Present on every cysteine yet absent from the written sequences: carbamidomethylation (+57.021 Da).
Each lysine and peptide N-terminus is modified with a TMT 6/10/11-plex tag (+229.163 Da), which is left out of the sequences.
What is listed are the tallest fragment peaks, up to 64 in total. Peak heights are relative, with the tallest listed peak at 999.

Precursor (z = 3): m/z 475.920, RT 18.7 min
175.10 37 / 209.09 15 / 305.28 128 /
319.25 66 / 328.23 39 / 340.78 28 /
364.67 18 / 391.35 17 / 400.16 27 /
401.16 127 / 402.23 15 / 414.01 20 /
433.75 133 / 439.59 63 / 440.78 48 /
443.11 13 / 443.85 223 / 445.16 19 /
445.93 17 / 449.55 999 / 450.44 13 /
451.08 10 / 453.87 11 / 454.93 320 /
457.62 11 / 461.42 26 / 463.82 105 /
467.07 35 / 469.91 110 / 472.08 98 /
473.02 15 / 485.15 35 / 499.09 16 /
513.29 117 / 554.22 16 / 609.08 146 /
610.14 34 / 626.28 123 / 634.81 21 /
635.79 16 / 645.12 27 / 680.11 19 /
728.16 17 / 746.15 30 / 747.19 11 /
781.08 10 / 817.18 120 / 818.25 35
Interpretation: ALACTAHAPER, 0.99
Molecular formula: C57[13C]4H101N18[15N]O18S | Calculated mass: 1424.7397 Da | Matched intensity: 45% | Cleavages seen: 7 of 10 | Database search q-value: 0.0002 | Taxon: Mus musculus | Observed mass: 1424.738 Da | Stretches of unproven order: A1-A3, P9-E10
Peak annotations: 175.10 y1; 401.16 y3; 472.08 y4; 609.08 y5; 305.28 y5++; 340.78 y6++; 485.15 b3; 645.12 b4; 746.15 b5; 817.18 b6; 513.29 b8++; 626.28 b10++; 454.93 y4-NH3; 467.07 b3-H2O; 400.16 b6-H2O++; 469.91 parent-H2O+++; 402.23 y3 isotope; 473.02 y4 isotope; 610.14 y5 isotope; 747.19 b5 isotope; 818.25 b6 isotope

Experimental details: organism=Mus musculus. Digestion enzyme: trypsin. Dissociation method: CID. Low-resolution MS/MS; allow 0.5 m/z on fragment masses.